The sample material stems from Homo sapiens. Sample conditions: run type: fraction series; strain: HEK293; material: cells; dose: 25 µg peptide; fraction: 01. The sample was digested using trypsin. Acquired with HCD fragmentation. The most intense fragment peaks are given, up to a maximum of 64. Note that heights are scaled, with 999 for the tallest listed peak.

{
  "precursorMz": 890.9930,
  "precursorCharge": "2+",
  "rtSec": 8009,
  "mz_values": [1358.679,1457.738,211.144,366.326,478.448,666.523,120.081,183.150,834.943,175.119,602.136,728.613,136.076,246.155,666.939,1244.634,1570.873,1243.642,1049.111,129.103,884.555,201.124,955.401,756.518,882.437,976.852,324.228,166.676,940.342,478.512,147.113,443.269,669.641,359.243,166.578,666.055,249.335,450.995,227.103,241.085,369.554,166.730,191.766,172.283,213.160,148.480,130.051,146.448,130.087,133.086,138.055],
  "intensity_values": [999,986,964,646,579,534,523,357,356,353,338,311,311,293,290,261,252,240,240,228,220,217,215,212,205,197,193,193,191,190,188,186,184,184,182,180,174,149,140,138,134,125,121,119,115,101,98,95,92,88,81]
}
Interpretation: LPIVN(+0.98)EDDELVAIIAR, probability 99%
Mods: deamidation on N5; Calculated monoisotopic mass: 1779.9618 Da; Precursor error: +5.4 ppm; Matched intensity: 36%; From protein: Inosine-5'-monophosphate dehydrogenase 2 (IMPDH2, P12268); Taxon: Homo sapiens
Annotation: y1 (175.119), a2 (183.150), b2 (211.144), y2 (246.155), b3 (324.228), y3 (359.243), y8 (884.555), y11 (1243.642), y11 iso1 (1244.634), y12 (1358.679), y13 (1457.738)